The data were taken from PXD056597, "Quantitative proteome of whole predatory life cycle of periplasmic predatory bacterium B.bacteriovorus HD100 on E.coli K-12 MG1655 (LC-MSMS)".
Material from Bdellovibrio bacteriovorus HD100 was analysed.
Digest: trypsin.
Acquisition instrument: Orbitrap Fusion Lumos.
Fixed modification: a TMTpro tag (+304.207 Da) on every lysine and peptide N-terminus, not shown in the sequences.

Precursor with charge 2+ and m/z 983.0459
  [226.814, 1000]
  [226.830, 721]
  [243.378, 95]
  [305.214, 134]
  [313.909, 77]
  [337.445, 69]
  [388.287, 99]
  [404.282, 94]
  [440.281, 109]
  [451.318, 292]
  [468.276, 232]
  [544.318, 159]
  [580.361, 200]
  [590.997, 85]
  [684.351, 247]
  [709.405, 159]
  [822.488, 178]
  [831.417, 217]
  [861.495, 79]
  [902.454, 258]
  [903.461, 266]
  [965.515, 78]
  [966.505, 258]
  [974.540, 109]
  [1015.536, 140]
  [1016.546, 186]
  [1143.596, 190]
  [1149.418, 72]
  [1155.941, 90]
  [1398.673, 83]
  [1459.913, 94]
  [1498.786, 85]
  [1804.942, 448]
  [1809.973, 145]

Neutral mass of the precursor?
By the relation M = (m/z − 1.00728) × 2, M is 1964.077 Da.

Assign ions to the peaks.
451.32 [y1 +K], 580.36 [y2 +E], 709.41 [y3 +E], 822.49 [y4 +L], 468.28 [b1 +Y], 684.35 [b3 +SE], 831.42 [b4 +F], 902.45 [b5 +A], 1015.54 [b6 +L], 1143.60 [b7 +Q], 440.28 [a1], 305.21 [intact tag], 903.46 [b5 13C]

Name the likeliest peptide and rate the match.
YSEFALQLEEK (secure, 99%)

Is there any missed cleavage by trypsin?
Missed cleavages: none.

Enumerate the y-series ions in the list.
y1, y2, y3 and y4.